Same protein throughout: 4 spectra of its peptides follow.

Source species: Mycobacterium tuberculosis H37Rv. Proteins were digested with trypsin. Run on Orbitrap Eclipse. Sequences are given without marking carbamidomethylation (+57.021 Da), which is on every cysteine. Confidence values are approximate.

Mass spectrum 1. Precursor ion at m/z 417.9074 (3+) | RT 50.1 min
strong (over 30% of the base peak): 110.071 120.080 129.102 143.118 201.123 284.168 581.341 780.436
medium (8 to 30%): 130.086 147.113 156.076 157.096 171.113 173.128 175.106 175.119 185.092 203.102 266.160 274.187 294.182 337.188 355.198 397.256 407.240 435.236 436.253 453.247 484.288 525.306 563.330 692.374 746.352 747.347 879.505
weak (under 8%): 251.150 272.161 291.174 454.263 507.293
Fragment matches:
mz,ion
147.113,y(1) +K
284.168,y(2) +H
397.256,y(3) +L
484.288,y(4) +S
581.341,y(5) +P
291.174,y(5)^2+
780.436,y(7) +AQ
879.505,y(8) +V
171.113,b(2) +GL
272.161,b(3) +T
129.102,y(1)-H2O
130.086,y(1)-NH3
266.160,y(2)-H2O
563.330,y(5)-H2O
692.374,y(6)-NH3
454.263,b(5)-H2O
525.306,b(6)-H2O
143.118,a(2)
157.096,int(PS-CO)
173.128,int(TV-CO)
175.106,int(TT-CO)
185.092,int(PS)
201.123,int(TV)
203.102,int(TT)
251.150,int(LH)
435.236,int(PSLH)
110.071,Imm-H
Interpretation: GLTTVAQPSLHK
Match confidence: 99%

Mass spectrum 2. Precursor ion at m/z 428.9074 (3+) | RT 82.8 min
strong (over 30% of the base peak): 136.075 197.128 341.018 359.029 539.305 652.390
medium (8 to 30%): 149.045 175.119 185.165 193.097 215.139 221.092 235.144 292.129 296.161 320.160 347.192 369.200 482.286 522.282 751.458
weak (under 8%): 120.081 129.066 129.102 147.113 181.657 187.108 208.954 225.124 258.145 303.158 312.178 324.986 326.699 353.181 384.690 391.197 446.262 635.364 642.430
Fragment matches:
mz,ion
175.119,y(1) +R
312.178,y(2) +H
369.200,y(3) +G
482.286,y(4) +L
539.305,y(5) +G
652.390,y(6) +L
326.699,y(6)^2+
751.458,y(7) +V
522.282,y(5)-NH3
635.364,y(6)-NH3
225.124,b(2)-H2O
296.161,b(3)-H2O
353.181,b(4)-H2O
215.139,a(2)
129.066,int(AG)
193.097,int(GY-CO)
221.092,int(GY)
292.129,int(AGY)
320.160,int(GYV)
391.197,int(AGYV)
136.075,Imm-Y
Interpretation: ELAGYVLGLGHR
Match confidence: 99%

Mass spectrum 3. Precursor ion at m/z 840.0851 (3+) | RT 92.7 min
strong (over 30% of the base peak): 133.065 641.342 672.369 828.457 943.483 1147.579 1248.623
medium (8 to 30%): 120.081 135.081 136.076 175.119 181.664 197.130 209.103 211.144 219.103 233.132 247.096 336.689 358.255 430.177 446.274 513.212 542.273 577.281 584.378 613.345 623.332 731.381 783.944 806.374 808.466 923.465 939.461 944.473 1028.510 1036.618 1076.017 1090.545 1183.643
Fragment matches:
mz,ion
175.119,y(1) +R
446.274,y(4) +ALS
672.369,y(6) +PE
336.689,y(6)^2+
828.457,y(8) +GV
943.483,y(9) +D
1090.545,y(10) +F
1147.579,y(11) +G
1248.623,y(12) +T
939.461,y(18)^2+
209.103,b(2) +AH
542.273,b(5) +GIY
641.342,b(6) +V
923.465,b(9) +PGQ
623.332,b(6)-H2O
577.281,b(11)-H2O^2+
613.345,a(6)
197.130,int(VP)
430.177,int(PGQM[+15.9949])
120.081,Imm-F
136.076,Imm-Y
Interpretation: AHGIYVPGQM[+15.9949]TVTGFDGVPEALSR
Match confidence: 99%

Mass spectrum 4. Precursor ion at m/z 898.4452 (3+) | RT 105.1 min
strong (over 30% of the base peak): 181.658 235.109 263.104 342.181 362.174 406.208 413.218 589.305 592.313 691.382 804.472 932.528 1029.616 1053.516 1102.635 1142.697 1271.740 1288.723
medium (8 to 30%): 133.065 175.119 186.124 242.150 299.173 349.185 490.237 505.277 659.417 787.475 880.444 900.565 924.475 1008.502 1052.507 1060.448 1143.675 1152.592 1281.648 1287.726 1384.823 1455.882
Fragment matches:
mz,ion
175.119,y(1) +R
349.185,y(3) +SS
406.208,y(4) +G
505.277,y(5) +V
592.313,y(6) +S
691.382,y(7) +V
804.472,y(8) +L
932.528,y(9) +Q
1102.635,y(11) +GL
1287.726,y(13) +GQ
263.104,b(2) +DF
362.174,b(3) +V
490.237,b(5) +AG
589.305,b(6) +V
1008.502,y(19)-H2O^2+
235.109,a(2)
299.173,int(VAQ)
1288.723,y(13) M+1
Interpretation: DFVAGVAQSCEELGQGLQLVSVGSSR
Match confidence: 99%
Likely interfering peptide: NVQALEIELQSQLALK, 2+, precursor 899.01. Ions: b(3) 342.181, b(4) 413.218, y(6) 659.417, y(7) 787.475, y(8) 900.565, y(10) 1142.697, y(11) 1271.740, y(12) 1384.823

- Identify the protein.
  HTH-type transcriptional regulator Rv3575c (Rv3575c, P96857).

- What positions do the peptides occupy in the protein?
  DFVAGVAQSCEELGQGLQLVSVGSSR (89-114), ELAGYVLGLGHR (178-189), AHGIYVPGQMTVTGFDGVPEALSR (288-311), GLTTVAQPSLHK (312-323).

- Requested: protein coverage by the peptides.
  Covered residues: 74/359 (21%).